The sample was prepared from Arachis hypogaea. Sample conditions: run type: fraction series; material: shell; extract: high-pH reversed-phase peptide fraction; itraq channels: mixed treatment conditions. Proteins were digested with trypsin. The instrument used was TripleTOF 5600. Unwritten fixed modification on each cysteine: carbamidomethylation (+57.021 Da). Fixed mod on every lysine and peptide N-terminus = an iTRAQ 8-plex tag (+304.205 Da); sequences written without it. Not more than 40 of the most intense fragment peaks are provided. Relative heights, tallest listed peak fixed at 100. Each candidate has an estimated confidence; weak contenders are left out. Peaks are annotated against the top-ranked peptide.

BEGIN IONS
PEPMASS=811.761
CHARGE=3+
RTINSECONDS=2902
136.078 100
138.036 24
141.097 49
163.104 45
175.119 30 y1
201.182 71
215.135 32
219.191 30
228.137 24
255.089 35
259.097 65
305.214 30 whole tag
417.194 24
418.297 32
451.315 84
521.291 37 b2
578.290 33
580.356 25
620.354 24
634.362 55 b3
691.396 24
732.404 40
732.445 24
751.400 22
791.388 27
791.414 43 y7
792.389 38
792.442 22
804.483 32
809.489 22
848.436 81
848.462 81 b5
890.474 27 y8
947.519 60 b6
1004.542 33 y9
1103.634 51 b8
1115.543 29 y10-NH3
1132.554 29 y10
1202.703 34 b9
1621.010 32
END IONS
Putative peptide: SELVDVVGVVQNVSPTMSIR
Certainty: firm
Other candidates: none in contention
Monoisotopic mass: 2432.3252 Da | Backbone bonds with an ion: 11 of 19